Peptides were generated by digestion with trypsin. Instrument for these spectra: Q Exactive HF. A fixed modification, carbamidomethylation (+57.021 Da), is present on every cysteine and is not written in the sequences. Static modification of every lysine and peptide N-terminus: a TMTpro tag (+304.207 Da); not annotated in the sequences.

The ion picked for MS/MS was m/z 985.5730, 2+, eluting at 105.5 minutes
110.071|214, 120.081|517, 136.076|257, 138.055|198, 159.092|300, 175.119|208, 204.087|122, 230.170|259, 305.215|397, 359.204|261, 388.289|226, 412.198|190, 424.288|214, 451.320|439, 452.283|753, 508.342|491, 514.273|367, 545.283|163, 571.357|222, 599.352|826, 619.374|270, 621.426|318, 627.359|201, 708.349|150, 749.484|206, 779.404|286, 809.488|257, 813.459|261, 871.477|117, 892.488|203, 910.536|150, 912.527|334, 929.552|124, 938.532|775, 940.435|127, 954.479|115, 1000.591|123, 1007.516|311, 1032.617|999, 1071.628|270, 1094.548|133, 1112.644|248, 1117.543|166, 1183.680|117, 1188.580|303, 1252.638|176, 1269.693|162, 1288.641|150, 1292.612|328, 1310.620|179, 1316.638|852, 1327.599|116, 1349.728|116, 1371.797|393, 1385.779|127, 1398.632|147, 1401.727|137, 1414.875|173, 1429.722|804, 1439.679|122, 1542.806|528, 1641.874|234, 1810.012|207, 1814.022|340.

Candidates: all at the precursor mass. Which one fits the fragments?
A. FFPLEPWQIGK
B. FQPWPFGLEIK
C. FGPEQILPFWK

Option A.

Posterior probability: 0.99
Labelled peaks: 1032.617 y6, 599.352 b2, 938.532 b5, 452.283 b1, 120.081 F immonium, 508.342 y2, 451.320 y1, 305.215 intact tag, 1371.797 y9, 621.426 y3, 159.092 W immonium, 809.488 b4, 571.357 a2, 424.288 a1, 749.484 y4, 412.198 int(PWQ), 910.536 a5, 1349.728 b8